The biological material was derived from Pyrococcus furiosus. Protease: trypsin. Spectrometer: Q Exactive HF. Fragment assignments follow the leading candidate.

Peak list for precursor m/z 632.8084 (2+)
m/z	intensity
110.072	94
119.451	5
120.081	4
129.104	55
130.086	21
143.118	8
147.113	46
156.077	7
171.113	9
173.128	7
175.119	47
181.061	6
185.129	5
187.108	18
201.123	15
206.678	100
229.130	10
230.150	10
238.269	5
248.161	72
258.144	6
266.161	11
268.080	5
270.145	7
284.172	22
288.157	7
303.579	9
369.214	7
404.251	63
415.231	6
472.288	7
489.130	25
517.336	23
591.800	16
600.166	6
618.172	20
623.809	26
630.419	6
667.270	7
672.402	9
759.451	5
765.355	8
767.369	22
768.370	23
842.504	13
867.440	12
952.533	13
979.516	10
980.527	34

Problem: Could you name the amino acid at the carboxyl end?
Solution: K = lysine.

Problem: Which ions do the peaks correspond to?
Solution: 147.113 (y1 +K) | 248.161 (y2 +T) | 404.251 (y4 +GV) | 517.336 (y5 +I) | 630.419 (y6 +L) | 129.104 (y1-H2O) | 130.086 (y1-NH3) | 230.150 (y2-H2O) | 842.504 (y8-CH4SO) | 489.130 (b4-NH3) | 618.172 (b5-NH3) | 623.809 (p-H2O++) | 258.144 (int(GVT))

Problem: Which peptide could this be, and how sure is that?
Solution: QDDM(ox)ELIGVTK
Chance of being right: 0.99

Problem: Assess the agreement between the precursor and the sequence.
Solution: The m/z calculates to 632.8081, so the error is +0.5 ppm.

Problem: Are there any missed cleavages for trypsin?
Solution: None.

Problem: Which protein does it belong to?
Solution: Glyceraldehyde-3-phosphate dehydrogenase (gap, P61879), residues 24 to 34.

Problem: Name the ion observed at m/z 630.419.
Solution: At m/z 630.419 the ion is y6, which denotes the last 6 residues (LIGVTK), charge 1+.